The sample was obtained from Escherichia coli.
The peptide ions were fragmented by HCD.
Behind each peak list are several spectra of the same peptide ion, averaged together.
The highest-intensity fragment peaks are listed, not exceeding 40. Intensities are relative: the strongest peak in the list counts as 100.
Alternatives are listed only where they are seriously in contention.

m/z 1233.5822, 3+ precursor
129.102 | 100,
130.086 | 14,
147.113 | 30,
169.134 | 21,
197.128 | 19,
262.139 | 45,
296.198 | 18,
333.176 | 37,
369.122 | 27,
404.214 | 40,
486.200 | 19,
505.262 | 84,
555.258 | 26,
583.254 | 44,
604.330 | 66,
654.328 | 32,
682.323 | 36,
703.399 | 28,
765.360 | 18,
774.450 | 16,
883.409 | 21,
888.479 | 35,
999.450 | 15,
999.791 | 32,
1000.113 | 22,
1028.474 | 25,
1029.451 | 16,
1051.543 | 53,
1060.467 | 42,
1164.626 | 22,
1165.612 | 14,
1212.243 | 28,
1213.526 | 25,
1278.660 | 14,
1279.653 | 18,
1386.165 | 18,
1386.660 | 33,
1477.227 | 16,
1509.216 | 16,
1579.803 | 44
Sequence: C(pyrocam)DKPVVM(ox)VGAMRPSTSMSADGPFNLYNAVVTAADK
Est. probability: 0.70
Other candidates: C(pyrocam)DKPVVMVGAMRPSTSM(ox)SADGPFNLYNAVVTAADK 0.15; C(pyrocam)DKPVVMVGAM(ox)RPSTSMSADGPFNLYNAVVTAADK 0.15
Positional isomers that this scan does not fully resolve.
From protein: L-asparaginase 2 (ansB, P00805)
Location: 127-161
Peak annotations for the leading candidate:
129.102 | 100 <y1-H2O>,
130.086 | 14 <y1-NH3>,
147.113 | 30 <y1>,
169.134 | 21 <int PV-CO>,
197.128 | 19 <int PV>,
262.139 | 45 <y2>,
296.198 | 18 <int PVV>,
333.176 | 37 <y3>,
369.122 | 27 <b3-H2O>,
404.214 | 40 <y4>,
486.200 | 19 <?>,
505.262 | 84 <y5>,
555.258 | 26 <a5>,
583.254 | 44 <b5>,
604.330 | 66 <y6>,
654.328 | 32 <a6>,
682.323 | 36 <b6>,
703.399 | 28 <y7>,
765.360 | 18 <b7-CH4SO>,
774.450 | 16 <?>,
883.409 | 21 <?>,
888.479 | 35 <y9>,
999.450 | 15 <?>,
999.791 | 32 <?>,
1000.113 | 22 <?>,
1028.474 | 25 <?>,
1029.451 | 16 <?>,
1051.543 | 53 <y10>,
1060.467 | 42 <b20++>,
1164.626 | 22 <y11>,
1165.612 | 14 <y11 13C>,
1212.243 | 28 <precursor-CH4SO+++>,
1213.526 | 25 <?>,
1278.660 | 14 <y12>,
1279.653 | 18 <y12 13C>,
1386.165 | 18 <y27++>,
1386.660 | 33 <y27++ 13C>,
1477.227 | 16 <y29-CH4SO++>,
1509.216 | 16 <y29++>,
1579.803 | 44 <y15>